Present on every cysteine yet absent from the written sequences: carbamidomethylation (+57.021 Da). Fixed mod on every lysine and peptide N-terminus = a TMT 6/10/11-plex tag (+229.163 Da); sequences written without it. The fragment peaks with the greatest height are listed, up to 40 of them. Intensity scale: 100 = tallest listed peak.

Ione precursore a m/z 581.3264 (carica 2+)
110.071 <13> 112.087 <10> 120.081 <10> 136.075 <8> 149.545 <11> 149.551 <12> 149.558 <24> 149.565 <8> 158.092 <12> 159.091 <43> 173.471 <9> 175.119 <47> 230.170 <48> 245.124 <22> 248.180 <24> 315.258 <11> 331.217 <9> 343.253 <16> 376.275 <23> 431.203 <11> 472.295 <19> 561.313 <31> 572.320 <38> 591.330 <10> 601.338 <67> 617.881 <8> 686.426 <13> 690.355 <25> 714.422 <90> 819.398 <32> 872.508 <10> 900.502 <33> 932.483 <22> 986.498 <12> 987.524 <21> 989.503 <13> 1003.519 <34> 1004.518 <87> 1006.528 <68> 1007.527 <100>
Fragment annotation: 175.119 is y1 +R | 561.313 is y4 +LWS | 690.355 is y5 +E | 819.398 is y6 +E | 343.253 is b1 +L | 472.295 is b2 +E | 601.338 is b3 +E | 714.422 is b4 +L | 900.502 is b5 +W | 987.524 is b6 +S | 158.092 is y1-17 | 245.124 is y2-17 | 431.203 is y3-17 | 315.258 is a1 | 686.426 is a4 | 872.508 is a5 | 572.320 is p-18(2+) | 112.087 is R-17 immonium | 159.091 is W immonium | 230.170 is whole tag
Proposed peptides: {"LEELWSR": "99%"}
Modified residues: only the fixed ones
Elemental formula: C50[13C]4H85N12[15N]O15
Calculated mass: 1160.6393 Da
Source protein: Nucleoporin NUP57 (NUP57, G0S0R2)
Position in protein: 246-252
Order taken from the database: none

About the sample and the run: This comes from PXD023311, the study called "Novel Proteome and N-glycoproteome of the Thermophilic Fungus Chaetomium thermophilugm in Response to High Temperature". Sample: Thermochaetoides thermophila. Sample details: strain: CGMCC 3.17990; material: mycelium; medium: CCM medium; time: 3 days growth; temperature: 30, 50 and 55 °C mixed in one TMT set; fraction: 4. Enzyme used for proteolysis: trypsin. Spectra were recorded on Q Exactive Plus using HCD fragmentation.